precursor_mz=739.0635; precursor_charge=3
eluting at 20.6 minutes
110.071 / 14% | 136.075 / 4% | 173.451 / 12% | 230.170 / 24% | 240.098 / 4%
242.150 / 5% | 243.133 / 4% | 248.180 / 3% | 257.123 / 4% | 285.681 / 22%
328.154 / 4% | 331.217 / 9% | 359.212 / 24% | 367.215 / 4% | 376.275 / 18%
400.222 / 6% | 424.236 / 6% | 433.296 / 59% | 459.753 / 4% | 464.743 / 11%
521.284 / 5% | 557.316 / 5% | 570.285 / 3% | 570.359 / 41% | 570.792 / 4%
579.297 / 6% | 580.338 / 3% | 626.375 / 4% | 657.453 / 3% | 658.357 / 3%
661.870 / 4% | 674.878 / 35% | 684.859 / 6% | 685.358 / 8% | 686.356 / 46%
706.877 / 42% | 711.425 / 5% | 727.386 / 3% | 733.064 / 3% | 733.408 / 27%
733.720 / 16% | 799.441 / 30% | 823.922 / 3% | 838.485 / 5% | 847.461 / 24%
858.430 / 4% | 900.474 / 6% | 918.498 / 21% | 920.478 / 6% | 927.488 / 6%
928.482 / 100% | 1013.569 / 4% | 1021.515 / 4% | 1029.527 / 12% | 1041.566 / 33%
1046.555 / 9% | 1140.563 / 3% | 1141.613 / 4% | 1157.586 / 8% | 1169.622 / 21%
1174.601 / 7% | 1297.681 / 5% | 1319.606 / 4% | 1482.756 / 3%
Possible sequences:
#1 (tmt)-EPTELEIQQANYHGK(tmt)	very strong
Mods: a TMT 6/10/11-plex tag on the N-terminus and a TMT 6/10/11-plex tag on K15; Explained intensity: 70%; Bond coverage: 13 of 14; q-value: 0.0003; From protein: Probable NAD(P)H dehydrogenase (quinone) FQR1-like 3 (At5g58800, Q9LUX9); Species: Arabidopsis thaliana; Order taken from the database: P2-T3
Peak labels: y1 at 376.275, y2 at 433.296, y3 at 570.359, y3^2+ at 285.681, y4^2+ at 367.215, y5 at 847.461, y5^2+ at 424.236, y6 at 918.498, y6^2+ at 459.753, y7 at 1046.555, b1 at 359.212, b3 at 557.316, b4 at 686.356, b5 at 799.441, b6 at 928.482, b7 at 1041.566, b8 at 1169.622, b9 at 1297.681, b11 at 1482.756, y7-NH3 at 1029.527, y8-NH3 at 1157.586, y8-NH3^2+ at 579.297, y14-NH3^2+ at 920.478, a1 at 331.217, a4 at 658.357, a7 at 1013.569, p-H2O^3+ at 733.064, internal-IQ at 242.150, internal-EL at 243.133, internal-QQ at 257.123, immonium H at 110.071, immonium Y at 136.075, cleaved tag at 230.170

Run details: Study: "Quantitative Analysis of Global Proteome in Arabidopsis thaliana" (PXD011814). Species: Arabidopsis thaliana. Recorded for this sample: material: seedling. Proteins were subjected to digestion with trypsin. Instrument: Q Exactive, HCD.